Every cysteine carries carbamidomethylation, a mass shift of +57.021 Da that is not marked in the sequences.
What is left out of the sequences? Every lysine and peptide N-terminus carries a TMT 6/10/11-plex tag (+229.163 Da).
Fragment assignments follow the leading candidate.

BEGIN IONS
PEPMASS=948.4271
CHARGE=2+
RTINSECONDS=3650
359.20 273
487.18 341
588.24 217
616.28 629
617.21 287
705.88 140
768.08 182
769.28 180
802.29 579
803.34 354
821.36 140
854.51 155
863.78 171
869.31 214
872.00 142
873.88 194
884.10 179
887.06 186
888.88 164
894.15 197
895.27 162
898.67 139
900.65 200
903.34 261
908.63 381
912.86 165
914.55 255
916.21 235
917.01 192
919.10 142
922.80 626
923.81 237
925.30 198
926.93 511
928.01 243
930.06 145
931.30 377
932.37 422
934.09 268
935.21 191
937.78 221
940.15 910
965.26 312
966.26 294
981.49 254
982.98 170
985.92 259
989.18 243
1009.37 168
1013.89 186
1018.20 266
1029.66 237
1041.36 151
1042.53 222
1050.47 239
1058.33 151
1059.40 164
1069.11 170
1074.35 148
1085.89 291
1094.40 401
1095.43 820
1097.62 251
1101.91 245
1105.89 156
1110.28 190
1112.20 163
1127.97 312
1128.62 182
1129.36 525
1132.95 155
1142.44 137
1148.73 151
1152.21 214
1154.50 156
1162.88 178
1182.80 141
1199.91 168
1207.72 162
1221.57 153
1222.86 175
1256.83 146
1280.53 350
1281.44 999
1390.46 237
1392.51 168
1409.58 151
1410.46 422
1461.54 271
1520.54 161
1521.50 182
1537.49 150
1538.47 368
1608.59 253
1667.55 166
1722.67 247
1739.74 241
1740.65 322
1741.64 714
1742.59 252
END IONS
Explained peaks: 359.20 (b1); 487.18 (b2); 588.24 (a3); 616.28 (b3); 617.21 (b3 M+1); 802.29 (b5); 803.34 (b5 M+1); 931.30 (y7); 940.15 (precursor-NH3++); 965.26 (b6); 1094.40 (y8); 1280.53 (y10); 1392.51 (y11-NH3); 1409.58 (y11); 1520.54 (y12-NH3); 1521.50 (y12-NH3 M+1); 1537.49 (y12)
Interpretation: EQEGEYYCTAFNR
Confidence: secure, 98%
Error: +2.0 ppm
Share of listed intensity explained: 22%
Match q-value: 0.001
Protein match: Platelet endothelial cell adhesion molecule (PECAM1, P16284)
Measured neutral mass: 1894.840 Da
Stretches of unproven order: G4-E5, Y7-R13

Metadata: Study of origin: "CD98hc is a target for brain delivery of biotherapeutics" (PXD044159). Taxonomy: Homo sapiens. Cleavage enzyme: trypsin. Acquired on Orbitrap Fusion with CID. The fragment scans are low resolution (about ±0.5 m/z).